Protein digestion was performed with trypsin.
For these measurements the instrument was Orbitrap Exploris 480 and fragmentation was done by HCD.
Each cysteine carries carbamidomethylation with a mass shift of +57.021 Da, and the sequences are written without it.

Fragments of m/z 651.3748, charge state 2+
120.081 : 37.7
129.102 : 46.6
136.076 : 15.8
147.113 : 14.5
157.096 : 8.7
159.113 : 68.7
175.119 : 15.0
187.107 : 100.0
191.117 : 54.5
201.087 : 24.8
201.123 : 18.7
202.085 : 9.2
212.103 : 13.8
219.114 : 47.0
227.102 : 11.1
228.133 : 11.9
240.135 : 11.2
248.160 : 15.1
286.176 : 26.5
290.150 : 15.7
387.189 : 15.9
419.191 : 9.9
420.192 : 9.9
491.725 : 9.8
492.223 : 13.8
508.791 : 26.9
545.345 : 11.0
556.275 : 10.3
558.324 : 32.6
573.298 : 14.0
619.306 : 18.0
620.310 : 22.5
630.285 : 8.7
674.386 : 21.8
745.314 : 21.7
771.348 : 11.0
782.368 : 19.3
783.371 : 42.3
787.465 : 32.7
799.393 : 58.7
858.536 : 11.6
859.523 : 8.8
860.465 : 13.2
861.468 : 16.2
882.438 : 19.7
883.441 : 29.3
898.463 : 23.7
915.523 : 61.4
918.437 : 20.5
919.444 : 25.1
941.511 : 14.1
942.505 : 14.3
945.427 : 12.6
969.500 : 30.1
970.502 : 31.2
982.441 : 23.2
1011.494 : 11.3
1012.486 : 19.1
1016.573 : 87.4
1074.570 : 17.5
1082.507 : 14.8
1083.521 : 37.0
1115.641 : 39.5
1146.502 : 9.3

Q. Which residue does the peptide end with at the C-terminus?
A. K (lysine).

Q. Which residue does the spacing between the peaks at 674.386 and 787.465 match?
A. They sit 113.079 apart, and that matches leucine or isoleucine (L/I) (residue mass 113.084).

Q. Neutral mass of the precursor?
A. First m/z − 1.00728, then × 2: 1300.735 Da.

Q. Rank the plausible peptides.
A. SVVTGALEIERK
Certainty: 99%
Alternative assignments: none

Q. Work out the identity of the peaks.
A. y1 at 147.113; y4 at 545.345; y5 at 674.386; y6 at 787.465; y8 at 915.523; y9 at 1016.573; y9^2 at 508.791; y10 at 1115.641; y10^2 at 558.324; b2 at 187.107; b3 at 286.176; y1-H2O at 129.102; a2 at 159.113
Likely interfering peptide: RTDLSPEVAPNTYNAM[Oxidation]R, charge 3, m/z 650.98; its peaks: y1 at 175.119; b5 at 573.298; y6 at 771.348; b7 at 799.393; b8 at 898.463; b9 at 969.500; y8 at 982.441